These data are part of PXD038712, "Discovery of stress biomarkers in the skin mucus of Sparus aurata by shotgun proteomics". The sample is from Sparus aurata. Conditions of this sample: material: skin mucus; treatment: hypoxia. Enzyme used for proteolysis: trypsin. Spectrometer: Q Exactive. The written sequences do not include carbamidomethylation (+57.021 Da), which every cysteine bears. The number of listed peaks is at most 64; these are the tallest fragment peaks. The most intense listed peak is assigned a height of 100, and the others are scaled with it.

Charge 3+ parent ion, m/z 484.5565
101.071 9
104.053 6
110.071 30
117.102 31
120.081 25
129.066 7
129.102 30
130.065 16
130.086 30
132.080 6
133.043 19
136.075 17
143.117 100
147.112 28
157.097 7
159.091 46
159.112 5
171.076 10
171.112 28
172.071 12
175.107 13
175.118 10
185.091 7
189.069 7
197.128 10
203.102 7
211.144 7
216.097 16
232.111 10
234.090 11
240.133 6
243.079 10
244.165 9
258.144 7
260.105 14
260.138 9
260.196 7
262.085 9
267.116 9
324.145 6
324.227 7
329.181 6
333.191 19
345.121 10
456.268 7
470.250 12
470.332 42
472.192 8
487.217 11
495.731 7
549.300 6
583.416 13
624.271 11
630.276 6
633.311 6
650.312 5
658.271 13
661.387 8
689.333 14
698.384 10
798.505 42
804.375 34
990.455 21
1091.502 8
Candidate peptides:
- VCTTWGNYHWK, very high
Mods: only the fixed ones; Molecular formula: C67H90N18O17S; Theoretical neutral mass: 1450.6452 Da; Intensity explained: 36%; Bonds covered: 8 of 10; Protein match: VWFD domain-containing protein (A0A671UB16); Position in protein: 34-44; Protein's organism: Sparus aurata
Fragment ions: Imm-H at 110.071, y1-H2O at 129.102, y1-NH3 at 130.086, Imm-C(cam) at 133.043, Imm-Y at 136.075, y1 at 147.112, Imm-W at 159.091, a2 at 232.111, b2 at 260.105, y2 at 333.191, y3 at 470.250, int. GNYH at 472.192, y7-NH3 2+ at 487.217, y7 2+ at 495.731, y4 at 633.311, y6 at 804.375, y7 at 990.455, y8 at 1091.502